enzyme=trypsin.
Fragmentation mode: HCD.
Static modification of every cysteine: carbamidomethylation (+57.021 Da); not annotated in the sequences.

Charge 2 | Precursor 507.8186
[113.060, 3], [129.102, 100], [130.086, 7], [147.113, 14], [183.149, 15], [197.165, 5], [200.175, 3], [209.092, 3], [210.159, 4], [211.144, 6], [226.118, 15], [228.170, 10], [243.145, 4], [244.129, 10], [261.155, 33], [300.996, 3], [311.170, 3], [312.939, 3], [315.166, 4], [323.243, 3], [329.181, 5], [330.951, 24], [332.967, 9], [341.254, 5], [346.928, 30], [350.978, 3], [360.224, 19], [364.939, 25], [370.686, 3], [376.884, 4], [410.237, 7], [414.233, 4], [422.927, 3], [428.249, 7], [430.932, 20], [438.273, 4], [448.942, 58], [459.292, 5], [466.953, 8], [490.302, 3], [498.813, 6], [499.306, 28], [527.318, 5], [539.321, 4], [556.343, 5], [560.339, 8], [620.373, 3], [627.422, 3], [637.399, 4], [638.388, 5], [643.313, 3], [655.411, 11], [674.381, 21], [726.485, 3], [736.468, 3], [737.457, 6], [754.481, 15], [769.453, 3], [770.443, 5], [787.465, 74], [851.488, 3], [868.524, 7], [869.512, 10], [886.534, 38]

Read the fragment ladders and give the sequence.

Since the precursor at m/z 507.8186 has charge 2+, its neutral mass is 1013.623 Da.

y ladder from the C-terminus, baseline water + proton = 19.018:
y1 147.113: +128.095 = K
y2 261.155: +114.042 = N
y3 360.224: +99.069 = V
y4 459.292: +99.068 = V
y5 560.339: +101.047 = T
y6 674.381: +114.042 = N
y7 787.465: +113.084 = L/I
y8 886.534: +99.069 = V
Spacing between the final y ion and MH+: 128.10 = K

From the N-terminus, the b series, with one proton (1.007) as its origin:
b2 228.170: +227.163 = tentatively K + V, order unknown
b3 341.254: +113.084 = L/I
b5 556.343: +215.089 = tentatively N + T, or Q + S, order unknown
b6 655.411: +99.068 = V
b7 754.481: +99.070 = V
b8 868.524: +114.043 = N
Beyond the last b ion, up to the whole peptide (MH+, less water): 128.10 = K

Matched to KVLNTVVNK, 1013.623 Da calc. The mass differences alone cannot distinguish L from I.

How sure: 0.99
Explained peaks: [(129.102, "y_1-H2O"), (130.086, "y_1-NH3"), (147.113, "y_1"), (200.175, "a_2"), (210.159, "b_2-H2O"), (211.144, "b_2-NH3"), (228.170, "b_2"), (243.145, "y_2-H2O"), (244.129, "y_2-NH3"), (261.155, "y_2"), (315.166, "internal NTV"), (323.243, "b_3-H2O"), (329.181, "y_6-NH3++"), (341.254, "b_3"), (360.224, "y_3"), (414.233, "internal NTVV"), (428.249, "internal VLNT"), (438.273, "b_4-NH3"), (459.292, "y_4"), (498.813, "prec-H2O++"), (499.306, "prec-NH3++"), (539.321, "b_5-NH3"), (556.343, "b_5"), (560.339, "y_5"), (627.422, "a_6"), (637.399, "b_6-H2O"), (638.388, "b_6-NH3"), (655.411, "b_6"), (674.381, "y_6"), (726.485, "a_7"), (736.468, "b_7-H2O"), (737.457, "b_7-NH3"), (754.481, "b_7"), (769.453, "y_7-H2O"), (770.443, "y_7-NH3"), (787.465, "y_7"), (868.524, "b_8"), (869.512, "y_8-NH3"), (886.534, "y_8")]